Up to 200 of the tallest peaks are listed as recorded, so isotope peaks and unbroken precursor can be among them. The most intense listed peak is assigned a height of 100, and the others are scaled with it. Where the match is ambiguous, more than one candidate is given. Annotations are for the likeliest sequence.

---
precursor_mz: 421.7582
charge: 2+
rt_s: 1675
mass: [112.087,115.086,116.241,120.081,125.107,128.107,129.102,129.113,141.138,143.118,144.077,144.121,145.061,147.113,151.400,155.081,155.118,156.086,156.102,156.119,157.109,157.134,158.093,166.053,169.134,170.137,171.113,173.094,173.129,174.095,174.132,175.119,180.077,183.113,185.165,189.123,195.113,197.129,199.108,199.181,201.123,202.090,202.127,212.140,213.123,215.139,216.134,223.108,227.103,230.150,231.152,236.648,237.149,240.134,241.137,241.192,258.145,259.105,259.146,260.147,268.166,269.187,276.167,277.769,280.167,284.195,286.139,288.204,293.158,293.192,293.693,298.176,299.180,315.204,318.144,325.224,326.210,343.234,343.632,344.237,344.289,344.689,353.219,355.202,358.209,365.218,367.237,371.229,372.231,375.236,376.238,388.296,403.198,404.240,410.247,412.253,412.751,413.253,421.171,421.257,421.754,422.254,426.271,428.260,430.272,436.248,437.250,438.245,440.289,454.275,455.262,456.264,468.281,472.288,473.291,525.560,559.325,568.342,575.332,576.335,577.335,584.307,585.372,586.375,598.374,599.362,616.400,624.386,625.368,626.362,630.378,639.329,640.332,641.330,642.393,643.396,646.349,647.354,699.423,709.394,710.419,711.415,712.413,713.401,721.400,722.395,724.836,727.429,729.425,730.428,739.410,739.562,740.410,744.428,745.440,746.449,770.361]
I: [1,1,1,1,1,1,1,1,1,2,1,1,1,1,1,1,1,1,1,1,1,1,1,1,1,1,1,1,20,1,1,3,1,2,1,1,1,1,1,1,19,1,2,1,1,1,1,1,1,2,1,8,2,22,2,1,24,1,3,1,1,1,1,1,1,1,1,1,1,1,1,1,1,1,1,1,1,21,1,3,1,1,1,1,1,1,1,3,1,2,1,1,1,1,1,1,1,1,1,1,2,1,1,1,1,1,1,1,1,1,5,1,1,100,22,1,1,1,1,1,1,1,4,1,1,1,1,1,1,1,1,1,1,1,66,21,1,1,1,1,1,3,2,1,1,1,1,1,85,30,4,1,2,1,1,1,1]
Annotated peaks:
y1 175.119
y2 276.167
y3 375.236
y4 472.288
y4++ 236.648
y5 585.372
y5++ 293.192
y6 642.393
y7 729.425
y7++ 365.218
b2 201.123
b3 258.145
b4 371.229
b5 468.281
y1-H2O 157.109
y1-NH3 158.093
y3-NH3 358.209
y4-H2O 454.275
y4-NH3 455.262
y5-NH3 568.342
y6-H2O 624.386
y6-NH3 625.368
y7-H2O 711.415
b2-H2O 183.113
b3-H2O 240.134
b4-H2O 353.219
a2 173.129
a3 230.150
a4 343.234
a5 440.289
precursor-H2O++ 412.751
int. GL-CO 143.118
int. SG 145.061
int. PV-CO 169.134
int. GL 171.113
int. PV 197.129
int. GLP 268.166
int. PVT-H2O 280.167
int. PVT 298.176
imm(R-NH3) 112.087
imm(R) 129.113
int. GL-CO iso1 144.121
int. PV-CO iso1 170.137
a2 iso1 174.132
b2 iso1 202.127
a3 iso1 231.152
y4++ iso1 237.149
b3-H2O iso1 241.137
b3 iso1 259.146
b3 iso2 260.147
y5++ iso1 293.693
int. PVT iso1 299.180
a4 iso1 344.237
b4 iso1 372.231
y3 iso1 376.238
precursor-H2O++ iso1 413.253
y4-NH3 iso1 456.264
y4 iso1 473.291
y5 iso1 586.375
y6 iso1 643.396
y7-H2O iso1 712.413
y7 iso1 730.428
Candidate sequences: {"ISGLPVTR": "99%"}
Modified residues: none | Theoretical neutral mass: 841.5022 Da | Precursor error: -0.4 ppm | Bond coverage: 7 of 7 | Observed mass: 841.502 Da | Order not shown by the fragments: none

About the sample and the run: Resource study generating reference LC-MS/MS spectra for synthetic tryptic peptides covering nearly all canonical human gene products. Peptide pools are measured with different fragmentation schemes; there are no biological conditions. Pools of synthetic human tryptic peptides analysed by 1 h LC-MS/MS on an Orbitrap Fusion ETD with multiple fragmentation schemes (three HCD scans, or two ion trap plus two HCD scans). The fragmentation method was HCD. Origin: chemical peptide synthesis.